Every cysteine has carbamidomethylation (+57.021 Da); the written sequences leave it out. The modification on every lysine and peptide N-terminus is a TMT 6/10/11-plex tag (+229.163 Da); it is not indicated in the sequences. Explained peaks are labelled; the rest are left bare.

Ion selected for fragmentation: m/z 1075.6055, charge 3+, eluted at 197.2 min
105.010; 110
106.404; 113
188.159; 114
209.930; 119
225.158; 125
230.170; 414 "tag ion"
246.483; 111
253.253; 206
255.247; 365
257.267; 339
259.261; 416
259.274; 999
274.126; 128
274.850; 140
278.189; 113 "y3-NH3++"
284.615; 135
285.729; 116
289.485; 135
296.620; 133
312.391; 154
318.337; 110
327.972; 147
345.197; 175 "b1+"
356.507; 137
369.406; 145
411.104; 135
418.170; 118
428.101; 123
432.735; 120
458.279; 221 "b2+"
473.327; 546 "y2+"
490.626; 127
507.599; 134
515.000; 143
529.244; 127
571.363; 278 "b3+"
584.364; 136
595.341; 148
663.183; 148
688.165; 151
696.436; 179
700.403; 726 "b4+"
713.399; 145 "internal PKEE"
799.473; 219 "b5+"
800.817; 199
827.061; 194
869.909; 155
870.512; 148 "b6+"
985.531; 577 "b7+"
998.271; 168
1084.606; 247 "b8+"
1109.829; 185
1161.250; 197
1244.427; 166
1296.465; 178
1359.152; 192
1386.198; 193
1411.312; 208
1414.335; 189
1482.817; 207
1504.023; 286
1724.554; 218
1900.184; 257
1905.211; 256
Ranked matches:
- DLLEVADVLNMAVDNVPKEEVPK, probability 0.90
Mods: only the fixed ones
Elemental formula: C135[13C]12H245N30[15N]3O44S
Calculated monoisotopic mass: 3223.7983 Da
Error: -1.1 ppm
Matched intensity: 28%
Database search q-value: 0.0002
Observed mass: 3223.795 Da
Residues whose order the peaks leave open: L9-V21, P22-K23

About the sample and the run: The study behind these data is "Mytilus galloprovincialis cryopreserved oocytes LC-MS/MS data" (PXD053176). The specimen is from Mytilus galloprovincialis. The sample: material: oocytes; multiplexed conditions: seawater control, DMSO 1.5 M, ethylene glycol 1.5 M, each cryoprotectant with flash freezing or monitored slow freezing; fraction: 5. Cleaved with trypsin. MS/MS acquired on LTQ Orbitrap Elite.